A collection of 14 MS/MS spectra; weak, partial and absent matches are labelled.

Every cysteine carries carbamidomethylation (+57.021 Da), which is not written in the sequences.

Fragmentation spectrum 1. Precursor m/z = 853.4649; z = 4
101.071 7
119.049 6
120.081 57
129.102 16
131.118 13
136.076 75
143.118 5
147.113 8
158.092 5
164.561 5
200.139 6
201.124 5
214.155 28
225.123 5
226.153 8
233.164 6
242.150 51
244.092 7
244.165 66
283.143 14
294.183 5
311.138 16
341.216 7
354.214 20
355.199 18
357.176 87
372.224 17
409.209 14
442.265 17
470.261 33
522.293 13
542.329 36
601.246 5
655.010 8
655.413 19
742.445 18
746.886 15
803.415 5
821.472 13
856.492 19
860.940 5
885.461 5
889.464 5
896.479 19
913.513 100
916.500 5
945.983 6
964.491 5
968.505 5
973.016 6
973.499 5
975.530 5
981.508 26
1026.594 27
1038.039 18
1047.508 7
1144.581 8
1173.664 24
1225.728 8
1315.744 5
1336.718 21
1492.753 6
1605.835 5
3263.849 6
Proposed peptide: IQDLPPVDLSLVNKDENAIYFLGNSLGLQPK
Conf.: near certain, 99%
Precursor error: +5.0 ppm; Protein: Kynureninase (KYNU, Q16719); Measured neutral mass: 3409.830 Da
Ions assigned:
| m/z | ion |
|---|---|
| 101.071 | imm(Q) |
| 120.081 | imm(F) |
| 129.102 | y1-H2O |
| 136.076 | imm(Y) |
| 147.113 | y1 |
| 201.124 | int(LS) |
| 214.155 | a2 |
| 225.123 | b2-NH3 |
| 226.153 | y2-H2O |
| 242.150 | b2 |
| 244.092 | int(QD) |
| 244.165 | y2 |
| 283.143 | int(YF-CO) |
| 294.183 | int(PPV) |
| 311.138 | int(YF) |
| 354.214 | y3-H2O |
| 355.199 | y3-NH3 |
| 357.176 | b3 |
| 372.224 | y3 |
| 409.209 | int(PPVD) |
| 442.265 | a4 |
| 470.261 | b4 |
| 522.293 | int(PPVDL) |
| 542.329 | y5 |
| 655.413 | y6 |
| 742.445 | y7 |
| 856.492 | y8 |
| 896.479 | y9-NH3 |
| 913.513 | y9 |
| 916.500 | y25+++ |
| 981.508 | b18++ |
| 1026.594 | y10 |
| 1173.664 | y11 |
| 1336.718 | y12 |

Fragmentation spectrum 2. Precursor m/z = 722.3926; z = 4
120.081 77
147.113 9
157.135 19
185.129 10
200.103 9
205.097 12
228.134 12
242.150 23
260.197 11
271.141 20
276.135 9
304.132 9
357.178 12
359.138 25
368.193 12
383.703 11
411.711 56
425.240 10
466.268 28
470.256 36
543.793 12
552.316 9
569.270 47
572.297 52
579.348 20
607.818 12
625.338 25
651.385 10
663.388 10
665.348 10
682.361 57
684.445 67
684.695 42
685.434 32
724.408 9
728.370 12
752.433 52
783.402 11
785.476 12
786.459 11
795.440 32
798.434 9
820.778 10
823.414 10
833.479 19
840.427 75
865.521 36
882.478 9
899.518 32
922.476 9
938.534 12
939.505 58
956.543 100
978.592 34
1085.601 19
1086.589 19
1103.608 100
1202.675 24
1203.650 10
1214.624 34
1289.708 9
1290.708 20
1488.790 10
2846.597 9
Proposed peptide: PM[+15.9949]NPLITGVFGAIAGAASVFGNTPLDVIK
Conf.: near certain, 99%
Precursor error: +1.8 ppm; Protein: Tricarboxylate transport protein, mitochondrial (SLC25A1, P53007); Measured neutral mass: 2885.541 Da
Ions assigned:
| m/z | ion |
|---|---|
| 120.081 | imm(F) |
| 147.113 | y1 |
| 157.135 | int(AI-CO) |
| 185.129 | int(AI) |
| 200.103 | int(AGA) |
| 205.097 | int(FG) |
| 242.150 | int(GAI) |
| 260.197 | y2 |
| 271.141 | int(AGAA) |
| 276.135 | int(FGA) |
| 359.138 | b3 |
| 425.240 | int(PLDV) |
| 470.256 | y9-NH3++ |
| 543.793 | y10-NH3++ |
| 569.270 | b5 |
| 682.361 | b6 |
| 783.402 | b7 |
| 785.476 | y7 |
| 840.427 | b8 |
| 899.518 | y8 |
| 922.476 | b9-NH3 |
| 938.534 | y9-H2O |
| 939.505 | b9 |
| 956.543 | y9 |
| 1085.601 | y10-H2O |
| 1086.589 | y10-NH3 |
| 1103.608 | y10 |
| 1202.675 | y11 |
| 1214.624 | b12 |
| 1289.708 | y12 |
| 1488.790 | y15 |

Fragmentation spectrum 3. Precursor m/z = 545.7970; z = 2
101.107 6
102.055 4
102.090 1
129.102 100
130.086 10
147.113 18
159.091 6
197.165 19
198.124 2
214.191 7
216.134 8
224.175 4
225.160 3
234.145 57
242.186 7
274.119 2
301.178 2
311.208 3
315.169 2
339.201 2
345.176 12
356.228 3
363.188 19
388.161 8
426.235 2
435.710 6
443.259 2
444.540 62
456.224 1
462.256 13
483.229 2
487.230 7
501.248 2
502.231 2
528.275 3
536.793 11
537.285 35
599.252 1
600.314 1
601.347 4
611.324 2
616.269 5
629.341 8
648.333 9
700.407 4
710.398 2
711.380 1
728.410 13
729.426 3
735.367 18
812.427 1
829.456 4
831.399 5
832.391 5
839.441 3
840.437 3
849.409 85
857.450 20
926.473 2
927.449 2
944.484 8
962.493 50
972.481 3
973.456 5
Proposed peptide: KINSWVESK
Conf.: near certain, 99%
Precursor error: -2.2 ppm; Protein: Serpin B13 (SERPINB13, Q9UIV8); Measured neutral mass: 1089.579 Da
Ions assigned:
| m/z | ion |
|---|---|
| 101.107 | a1 |
| 102.055 | imm(E) |
| 129.102 | y1-H2O |
| 130.086 | y1-NH3 |
| 147.113 | y1 |
| 159.091 | imm(W) |
| 214.191 | a2 |
| 216.134 | y2-H2O |
| 224.175 | b2-H2O |
| 225.160 | b2-NH3 |
| 234.145 | y2 |
| 242.186 | b2 |
| 274.119 | int(SW) |
| 339.201 | b3-NH3 |
| 345.176 | y3-H2O |
| 356.228 | b3 |
| 363.188 | y3 |
| 388.161 | int(NSW) |
| 426.235 | b4-NH3 |
| 443.259 | b4 |
| 462.256 | y4 |
| 487.230 | int(NSWV) |
| 501.248 | int(INSW) |
| 502.231 | int(SWVE) |
| 536.793 | precursor-H2O++ |
| 537.285 | precursor-NH3++ |
| 601.347 | a5 |
| 611.324 | b5-H2O |
| 629.341 | b5 |
| 648.333 | y5 |
| 710.398 | b6-H2O |
| 711.380 | b6-NH3 |
| 728.410 | b6 |
| 735.367 | y6 |
| 829.456 | a7 |
| 831.399 | y7-H2O |
| 832.391 | y7-NH3 |
| 839.441 | b7-H2O |
| 840.437 | b7-H2O isotope |
| 849.409 | y7 |
| 857.450 | b7 |
| 926.473 | b8-H2O |
| 927.449 | b8-NH3 |
| 944.484 | b8 |
| 962.493 | y8 |

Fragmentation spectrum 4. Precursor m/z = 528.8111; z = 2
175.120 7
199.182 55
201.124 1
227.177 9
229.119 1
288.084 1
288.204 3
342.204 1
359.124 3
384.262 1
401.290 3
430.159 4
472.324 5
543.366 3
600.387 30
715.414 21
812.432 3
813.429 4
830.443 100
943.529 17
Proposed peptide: IIN[+0.9840]DGAAILR
Conf.: near certain, 99%
Precursor error: +9.6 ppm; Protein: Serine/threonine-protein phosphatase 2B catalytic subunit gamma isoform (PPP3CC, P48454); Measured neutral mass: 1055.608 Da
Ions assigned:
| m/z | ion |
|---|---|
| 175.120 | y1 |
| 199.182 | a2 |
| 201.124 | int(IN[+0.9840]-CO) |
| 227.177 | b2 |
| 229.119 | int(IN[+0.9840]) |
| 288.084 | int(N[+0.9840]DG) |
| 288.204 | y2 |
| 342.204 | b3 |
| 359.124 | int(N[+0.9840]DGA) |
| 384.262 | y3-NH3 |
| 401.290 | y3 |
| 472.324 | y4 |
| 543.366 | y5 |
| 600.387 | y6 |
| 715.414 | y7 |
| 812.432 | y8-H2O |
| 830.443 | y8 |
| 943.529 | y9 |

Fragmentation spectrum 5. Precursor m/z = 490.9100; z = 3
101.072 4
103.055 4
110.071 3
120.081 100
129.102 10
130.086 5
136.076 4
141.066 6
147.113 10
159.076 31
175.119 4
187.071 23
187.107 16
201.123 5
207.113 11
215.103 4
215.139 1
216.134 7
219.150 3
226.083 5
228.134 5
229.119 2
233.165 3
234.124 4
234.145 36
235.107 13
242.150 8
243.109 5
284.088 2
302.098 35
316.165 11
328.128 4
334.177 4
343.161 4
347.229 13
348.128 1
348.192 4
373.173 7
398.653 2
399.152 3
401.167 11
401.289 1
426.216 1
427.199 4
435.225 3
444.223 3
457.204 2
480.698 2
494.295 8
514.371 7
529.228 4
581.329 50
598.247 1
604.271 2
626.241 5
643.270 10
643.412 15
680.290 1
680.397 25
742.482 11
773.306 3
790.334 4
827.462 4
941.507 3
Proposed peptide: DADVQNFVSFISK isolated at M+1
Conf.: very likely, 85%
Alternatives: something unlisted (long shot, 15%)
Protein: Enoyl-CoA delta isomerase 1, mitochondrial (ECI1, P42126); Measured neutral mass: 1469.708 Da (M+1 peak)
Ions assigned:
| m/z | ion |
|---|---|
| 101.072 | imm(Q) |
| 120.081 | imm(F) |
| 129.102 | y1-H2O |
| 130.086 | y1-NH3 |
| 147.113 | y1 |
| 159.076 | a2 |
| 187.071 | b2 |
| 187.107 | int(VS) |
| 201.123 | int(IS) |
| 207.113 | int(SF-CO) |
| 215.103 | int(DV) |
| 216.134 | y2-H2O |
| 228.134 | int(VQ) |
| 234.145 | y2 |
| 235.107 | int(SF) |
| 243.109 | int(QN) |
| 284.088 | b3-H2O |
| 302.098 | b3 |
| 316.165 | int(FVS-H2O) |
| 334.177 | int(FVS) |
| 343.161 | int(DVQ) |
| 347.229 | y3 |
| 348.192 | int(SFI) |
| 373.173 | a4 |
| 401.167 | b4 |
| 435.225 | int(SFIS) |
| 457.204 | int(DVQN) |
| 494.295 | y4 |
| 529.228 | b5 |
| 581.329 | y5 |
| 626.241 | b6-NH3 |
| 643.270 | b6 |
| 680.397 | y6 |
| 773.306 | b7-NH3 |
| 790.334 | b7 |
| 827.462 | y7 |
| 941.507 | y8 |

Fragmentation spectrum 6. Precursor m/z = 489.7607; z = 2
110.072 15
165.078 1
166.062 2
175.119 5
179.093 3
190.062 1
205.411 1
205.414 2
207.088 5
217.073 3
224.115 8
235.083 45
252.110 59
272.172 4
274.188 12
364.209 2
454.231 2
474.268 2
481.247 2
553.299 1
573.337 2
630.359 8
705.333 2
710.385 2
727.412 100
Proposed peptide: NHPGVAEVR
Conf.: near certain, 99%
Precursor error: +2.6 ppm; Protein: Zinc finger and BTB domain-containing protein 34 (ZBTB34, Q8NCN2); Measured neutral mass: 977.507 Da
Ions assigned:
| m/z | ion |
|---|---|
| 110.072 | imm(H) |
| 175.119 | y1 |
| 224.115 | a2 |
| 235.083 | b2-NH3 |
| 252.110 | b2 |
| 274.188 | y2 |
| 364.209 | y7++ |
| 454.231 | int(PGVAE) |
| 474.268 | y4 |
| 481.247 | precursor-NH3++ |
| 553.299 | int(PGVAEV) |
| 573.337 | y5 |
| 630.359 | y6 |
| 705.333 | b7 |
| 710.385 | y7-NH3 |
| 727.412 | y7 |

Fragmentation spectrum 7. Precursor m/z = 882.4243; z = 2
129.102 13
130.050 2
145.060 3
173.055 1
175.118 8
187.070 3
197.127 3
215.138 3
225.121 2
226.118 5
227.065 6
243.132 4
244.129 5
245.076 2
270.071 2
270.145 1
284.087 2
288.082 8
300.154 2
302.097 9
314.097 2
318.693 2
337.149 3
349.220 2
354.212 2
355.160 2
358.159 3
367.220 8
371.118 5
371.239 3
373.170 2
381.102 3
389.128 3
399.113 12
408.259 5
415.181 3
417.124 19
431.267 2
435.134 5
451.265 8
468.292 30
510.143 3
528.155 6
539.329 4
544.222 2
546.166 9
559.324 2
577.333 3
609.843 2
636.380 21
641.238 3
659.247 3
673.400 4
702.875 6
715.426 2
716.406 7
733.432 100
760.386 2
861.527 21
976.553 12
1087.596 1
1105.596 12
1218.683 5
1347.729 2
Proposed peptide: [+43.0058]-SDNGELEDKPPAPPVR
Conf.: very likely, 90%
Precursor error: -8.2 ppm; Protein: Serine/threonine-protein kinase PAK 2 (PAK2, Q13177); Measured neutral mass: 1762.834 Da
Ions assigned:
| m/z | ion |
|---|---|
| 175.118 | y1 |
| 187.070 | int(GE) |
| 197.127 | int(PV) |
| 215.138 | int(EL-CO) |
| 225.121 | int(EL-H2O) |
| 227.065 | int(ED-H2O) |
| 243.132 | int(EL) |
| 244.129 | int(DK) |
| 245.076 | int(ED) |
| 300.154 | int(GEL) |
| 354.212 | y3-NH3 |
| 355.160 | int(EDK-H2O) |
| 358.159 | int(LED) |
| 371.239 | y3 |
| 373.170 | int(EDK) |
| 431.267 | y8++ |
| 451.265 | y4-NH3 |
| 468.292 | y4 |
| 539.329 | y5 |
| 559.324 | int(PPAPPV) |
| 609.843 | y11++ |
| 636.380 | y6 |
| 702.875 | y13++ |
| 716.406 | y7-NH3 |
| 733.432 | y7 |
| 861.527 | y8 |
| 976.553 | y9 |
| 1105.596 | y10 |
| 1218.683 | y11 |
| 1347.729 | y12 |

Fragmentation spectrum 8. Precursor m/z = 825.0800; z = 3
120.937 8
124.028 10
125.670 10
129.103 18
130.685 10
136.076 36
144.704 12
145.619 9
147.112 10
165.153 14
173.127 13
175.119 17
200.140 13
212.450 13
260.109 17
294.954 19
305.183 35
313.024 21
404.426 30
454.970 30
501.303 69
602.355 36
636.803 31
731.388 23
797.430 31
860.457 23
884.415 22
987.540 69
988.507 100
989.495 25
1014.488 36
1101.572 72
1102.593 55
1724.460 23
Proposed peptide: SSVSHSVLSEMQVIEQETPVSAK isolated at M+1
Conf.: very likely, 90%
Protein: ADP-ribosylation factor GTPase-activating protein 2 (ARFGAP2, Q8N6H7); Measured neutral mass: 2472.218 Da (M+1 peak)
Ions assigned:
| m/z | ion |
|---|---|
| 129.103 | y1-H2O |
| 147.112 | y1 |
| 200.140 | y2-H2O |
| 260.109 | int(MQ) |
| 305.183 | y3 |
| 501.303 | y5 |
| 602.355 | y6 |
| 636.803 | b12++ |
| 731.388 | y7 |
| 797.430 | b8 |
| 988.507 | y9 |
| 1101.572 | y10 |

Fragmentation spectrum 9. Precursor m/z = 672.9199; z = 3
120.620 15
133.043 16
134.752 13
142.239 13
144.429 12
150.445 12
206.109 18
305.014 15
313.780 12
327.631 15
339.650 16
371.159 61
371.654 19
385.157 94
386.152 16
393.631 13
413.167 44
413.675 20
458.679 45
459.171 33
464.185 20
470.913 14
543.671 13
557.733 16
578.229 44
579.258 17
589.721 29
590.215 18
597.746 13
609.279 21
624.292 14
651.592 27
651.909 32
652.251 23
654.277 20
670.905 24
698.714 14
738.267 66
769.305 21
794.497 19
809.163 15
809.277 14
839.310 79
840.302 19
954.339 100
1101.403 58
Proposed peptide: [+42.0106]-PFHSNCMFDTCNCER
Conf.: very likely, 90%
Precursor error: -0.2 ppm; Protein: Mucin-5B (MUC5B, Q9HC84); Measured neutral mass: 2015.738 Da
Ions assigned:
| m/z | ion |
|---|---|
| 133.043 | imm(C(cam)) |
| 458.679 | b7++ |
| 464.185 | y3 |
| 578.229 | y4 |
| 589.721 | b9++ |
| 738.267 | y5 |
| 839.310 | y6 |
| 954.339 | y7 |
| 1101.403 | y8 |

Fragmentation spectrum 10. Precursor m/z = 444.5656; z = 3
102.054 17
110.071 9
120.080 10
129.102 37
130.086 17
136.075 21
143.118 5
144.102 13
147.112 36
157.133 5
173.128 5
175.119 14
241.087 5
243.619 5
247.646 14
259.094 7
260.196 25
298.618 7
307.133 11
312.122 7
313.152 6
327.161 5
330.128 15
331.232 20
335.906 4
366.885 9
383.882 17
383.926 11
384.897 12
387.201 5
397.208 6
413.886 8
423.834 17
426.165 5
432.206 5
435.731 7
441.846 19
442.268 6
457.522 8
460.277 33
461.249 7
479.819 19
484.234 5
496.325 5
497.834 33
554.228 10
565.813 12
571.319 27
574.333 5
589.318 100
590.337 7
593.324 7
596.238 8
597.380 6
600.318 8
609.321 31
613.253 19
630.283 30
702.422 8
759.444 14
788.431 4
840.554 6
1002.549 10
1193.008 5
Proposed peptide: NSKN[+0.9840]QGIEEALK
Conf.: likely, 65%
Alternatives: NSKNQ[+0.9840]GIEEALK (long shot, 30%); N[+0.9840]SKNQGIEEALK (long shot, 5%)
Protein: Vinculin (VCL, P18206); Measured neutral mass: 1330.675 Da
Ions assigned (first sequence):
| m/z | ion |
|---|---|
| 102.054 | imm(E) |
| 129.102 | y1-H2O |
| 130.086 | y1-NH3 |
| 147.112 | y1 |
| 259.094 | int(EE) |
| 260.196 | y2 |
| 307.133 | b6-NH3++ |
| 313.152 | b3-NH3 |
| 330.128 | int(EEA) |
| 331.232 | y3 |
| 435.731 | y8-NH3++ |
| 442.268 | y4-H2O |
| 460.277 | y4 |
| 589.318 | y5 |
| 600.318 | y11-H2O++ |
| 609.321 | y11++ |
| 613.253 | b6-NH3 |
| 630.283 | b6 |

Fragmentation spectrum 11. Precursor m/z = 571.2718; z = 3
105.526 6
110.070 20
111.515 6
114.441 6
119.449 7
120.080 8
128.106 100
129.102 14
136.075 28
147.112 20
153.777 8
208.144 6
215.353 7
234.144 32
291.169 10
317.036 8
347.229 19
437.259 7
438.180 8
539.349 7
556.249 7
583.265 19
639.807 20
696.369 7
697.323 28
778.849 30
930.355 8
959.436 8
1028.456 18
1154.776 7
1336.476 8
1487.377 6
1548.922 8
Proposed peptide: [+42.0106]-LYDLHGDCSYVLSK
Conf.: near certain, 99%
Precursor error: +0.7 ppm; Protein: Mucin-5B (MUC5B, Q9HC84); Measured neutral mass: 1710.794 Da
Ions assigned:
| m/z | ion |
|---|---|
| 110.070 | imm(H) |
| 128.106 | a1 |
| 129.102 | y1-H2O |
| 136.075 | imm(Y) |
| 147.112 | y1 |
| 234.144 | y2 |
| 291.169 | a2 |
| 347.229 | y3 |
| 583.265 | y10++ |
| 639.807 | y11++ |
| 697.323 | y12++ |
| 778.849 | y13++ |
| 1028.456 | y9 |

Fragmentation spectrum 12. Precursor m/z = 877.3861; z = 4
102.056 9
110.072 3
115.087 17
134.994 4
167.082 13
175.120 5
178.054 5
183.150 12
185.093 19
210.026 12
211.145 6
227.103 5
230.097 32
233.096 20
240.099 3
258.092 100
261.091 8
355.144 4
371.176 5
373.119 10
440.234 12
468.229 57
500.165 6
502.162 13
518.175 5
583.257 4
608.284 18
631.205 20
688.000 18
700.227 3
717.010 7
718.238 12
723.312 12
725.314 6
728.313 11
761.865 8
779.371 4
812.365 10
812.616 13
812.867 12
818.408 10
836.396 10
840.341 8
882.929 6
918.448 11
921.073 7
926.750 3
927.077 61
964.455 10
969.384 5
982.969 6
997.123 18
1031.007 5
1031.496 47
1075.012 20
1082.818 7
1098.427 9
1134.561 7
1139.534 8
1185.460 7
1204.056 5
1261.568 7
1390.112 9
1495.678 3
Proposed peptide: EMPCPLPCDEESPEAELHNHGIQIN[+0.9840]SCSVR
Conf.: near certain, 99%
Precursor error: +4.2 ppm; Protein: Nuclear autoantigen Sp-100 (SP100, P23497); Measured neutral mass: 3505.515 Da
Ions assigned:
| m/z | ion |
|---|---|
| 102.056 | a1 |
| 110.072 | imm(H) |
| 167.082 | int(SP-H2O) |
| 175.120 | y1 |
| 183.150 | int(PL-CO) |
| 185.093 | int(SP) |
| 211.145 | int(PL) |
| 227.103 | int(PE) |
| 230.097 | int(PC-CO) |
| 233.096 | a2 |
| 258.092 | int(PC) |
| 261.091 | b2 |
| 355.144 | int(PCP) |
| 371.176 | int(CPL) |
| 373.119 | int(PCD) |
| 468.229 | int(PCPL) |
| 500.165 | b4-H2O |
| 502.162 | int(PCDE) |
| 518.175 | b4 |
| 583.257 | int(PLPCD) |
| 608.284 | y5 |
| 631.205 | int(PCDEE) |
| 688.000 | y18+++ |
| 717.010 | y19+++ |
| 718.238 | int(PCDEES) |
| 723.312 | y6 |
| 725.314 | int(PCPLPC) |
| 728.313 | b6 |
| 761.865 | y13++ |
| 812.365 | y28++++ |
| 812.616 | y28++++ isotope |
| 812.867 | y28++++ 2nd isotope |
| 818.408 | y14++ |
| 836.396 | y7 |
| 882.929 | y15++ |
| 918.448 | y16++ |
| 927.077 | y24+++ |
| 964.455 | y8 |
| 982.969 | y17++ |
| 997.123 | y26+++ |
| 1031.496 | y18++ |
| 1075.012 | y19++ |
| 1082.818 | y28+++ |
| 1134.561 | y10 |
| 1139.534 | y20++ |
| 1204.056 | y21++ |
| 1261.568 | y22++ |
| 1390.112 | y24++ |

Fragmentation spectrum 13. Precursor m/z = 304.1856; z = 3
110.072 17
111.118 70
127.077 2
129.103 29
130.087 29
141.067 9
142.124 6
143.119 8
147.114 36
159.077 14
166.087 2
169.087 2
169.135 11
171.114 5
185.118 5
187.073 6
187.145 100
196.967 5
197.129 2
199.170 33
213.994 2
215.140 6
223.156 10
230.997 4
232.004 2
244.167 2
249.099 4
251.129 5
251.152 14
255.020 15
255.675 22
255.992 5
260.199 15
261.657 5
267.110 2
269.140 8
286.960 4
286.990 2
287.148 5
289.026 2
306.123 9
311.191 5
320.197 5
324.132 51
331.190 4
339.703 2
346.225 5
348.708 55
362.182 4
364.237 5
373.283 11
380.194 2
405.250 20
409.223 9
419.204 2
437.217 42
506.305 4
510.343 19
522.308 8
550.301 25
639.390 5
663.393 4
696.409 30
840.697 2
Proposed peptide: TLGEHIIK
Conf.: near certain, 99%
Precursor error: +7.2 ppm; Protein: A-kinase anchor protein 3 (AKAP3, O75969); Measured neutral mass: 909.535 Da
Ions assigned:
| m/z | ion |
|---|---|
| 110.072 | imm(H) |
| 129.103 | y1-H2O |
| 130.087 | y1-NH3 |
| 143.119 | int(LG-CO) |
| 147.114 | y1 |
| 159.077 | int(GE-CO) |
| 171.114 | int(LG) |
| 187.073 | int(GE) |
| 187.145 | y3++ |
| 197.129 | b2-H2O |
| 215.140 | b2 |
| 223.156 | int(HI-CO) |
| 244.167 | a3 |
| 249.099 | int(EH-H2O) |
| 251.152 | int(HI) |
| 255.675 | y4++ |
| 260.199 | y2 |
| 267.110 | int(EH) |
| 306.123 | int(GEH-H2O) |
| 311.191 | y5-H2O++ |
| 320.197 | y5++ |
| 324.132 | int(GEH) |
| 339.703 | y6-H2O++ |
| 348.708 | y6++ |
| 362.182 | int(EHI-H2O) |
| 364.237 | int(HII) |
| 373.283 | y3 |
| 380.194 | int(EHI) |
| 405.250 | y7++ |
| 437.217 | int(LGEH) |
| 510.343 | y4 |
| 639.390 | y5 |
| 696.409 | y6 |

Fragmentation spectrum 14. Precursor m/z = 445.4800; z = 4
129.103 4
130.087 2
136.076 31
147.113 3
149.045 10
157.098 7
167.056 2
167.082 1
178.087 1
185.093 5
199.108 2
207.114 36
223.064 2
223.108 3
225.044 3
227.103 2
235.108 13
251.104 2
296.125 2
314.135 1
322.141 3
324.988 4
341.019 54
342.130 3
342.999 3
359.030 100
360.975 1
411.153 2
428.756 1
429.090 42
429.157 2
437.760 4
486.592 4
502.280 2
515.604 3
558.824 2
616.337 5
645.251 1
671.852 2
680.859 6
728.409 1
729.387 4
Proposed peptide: AYSPEDLEERKNSLK
Conf.: near certain, 99%
Precursor error: +3.5 ppm; Protein: Gem-associated protein 6 (GEMIN6, Q8WXD5); Measured neutral mass: 1777.891 Da
Ions assigned:
| m/z | ion |
|---|---|
| 129.103 | y1-H2O |
| 130.087 | y1-NH3 |
| 136.076 | imm(Y) |
| 147.113 | y1 |
| 207.114 | a2 |
| 235.108 | b2 |
| 296.125 | int(SPE-H2O) |
| 314.135 | int(SPE) |
| 322.141 | b3 |
| 342.130 | int(PED) |
| 428.756 | y7-H2O++ |
| 437.760 | y7++ |
| 486.592 | y12+++ |
| 502.280 | y8++ |
| 515.604 | y13+++ |
| 558.824 | y9++ |
| 616.337 | y10++ |
| 645.251 | b6-H2O |
| 671.852 | y11-H2O++ |
| 680.859 | y11++ |
| 729.387 | y12++ |

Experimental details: Source organism: Homo sapiens. For digestion, trypsin was used. Fragmentation used: HCD.